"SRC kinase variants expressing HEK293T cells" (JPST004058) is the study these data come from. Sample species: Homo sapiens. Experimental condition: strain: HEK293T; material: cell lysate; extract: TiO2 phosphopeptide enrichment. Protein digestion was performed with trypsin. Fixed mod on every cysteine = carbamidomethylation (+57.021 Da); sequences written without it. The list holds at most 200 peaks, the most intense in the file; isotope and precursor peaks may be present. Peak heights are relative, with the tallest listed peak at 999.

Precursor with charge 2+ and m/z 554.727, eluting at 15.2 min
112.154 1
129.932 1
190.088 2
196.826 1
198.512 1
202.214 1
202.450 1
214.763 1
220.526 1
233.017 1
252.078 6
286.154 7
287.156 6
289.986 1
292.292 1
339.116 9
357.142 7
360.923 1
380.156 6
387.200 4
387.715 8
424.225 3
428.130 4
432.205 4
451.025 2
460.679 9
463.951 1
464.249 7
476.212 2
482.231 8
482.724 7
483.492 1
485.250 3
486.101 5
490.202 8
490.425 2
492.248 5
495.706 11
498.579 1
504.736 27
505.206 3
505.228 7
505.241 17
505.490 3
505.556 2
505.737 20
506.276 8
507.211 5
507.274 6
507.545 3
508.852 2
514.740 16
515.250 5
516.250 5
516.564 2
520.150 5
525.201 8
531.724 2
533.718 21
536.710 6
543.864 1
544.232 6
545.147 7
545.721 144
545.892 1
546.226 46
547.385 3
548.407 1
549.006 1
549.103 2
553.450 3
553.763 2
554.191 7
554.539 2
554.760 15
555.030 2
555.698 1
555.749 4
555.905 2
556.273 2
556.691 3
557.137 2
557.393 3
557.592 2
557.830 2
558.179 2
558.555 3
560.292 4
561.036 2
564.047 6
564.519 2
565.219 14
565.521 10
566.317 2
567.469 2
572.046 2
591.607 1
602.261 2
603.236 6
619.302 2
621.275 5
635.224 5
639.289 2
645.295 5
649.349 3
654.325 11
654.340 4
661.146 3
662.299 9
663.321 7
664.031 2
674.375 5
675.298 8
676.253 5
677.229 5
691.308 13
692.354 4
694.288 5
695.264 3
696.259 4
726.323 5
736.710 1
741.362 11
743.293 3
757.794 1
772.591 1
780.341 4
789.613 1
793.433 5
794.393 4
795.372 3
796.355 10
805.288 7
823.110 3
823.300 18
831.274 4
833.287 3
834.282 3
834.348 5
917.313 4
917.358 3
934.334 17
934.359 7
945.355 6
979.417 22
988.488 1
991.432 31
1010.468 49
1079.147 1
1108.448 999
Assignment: EREEFY[+79.9663]R - 0.99
Modified residues: phosphorylation on Y6; Chemical formula: C45H66N13O18P; Bonds covered: 5 of 6; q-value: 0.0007; Source protein: V-type proton ATPase subunit D (ATP6V1D, Q9Y5K8); Precursor neutral mass: 1107.439 Da
Identified fragments:
286.15	b2
339.12	y4-NH3 2+
387.20	a3
490.20	y6 2+
544.23	b4
545.72	precursor-H2O 2+
546.23	precursor-H2O 2+ isotope
565.22	y3
676.25	y4-H2O
677.23	y4-NH3
691.31	b5
805.29	y5-H2O
823.30	y5
917.31	b6-NH3
934.33	b6
979.42	y6
1108.45	precursor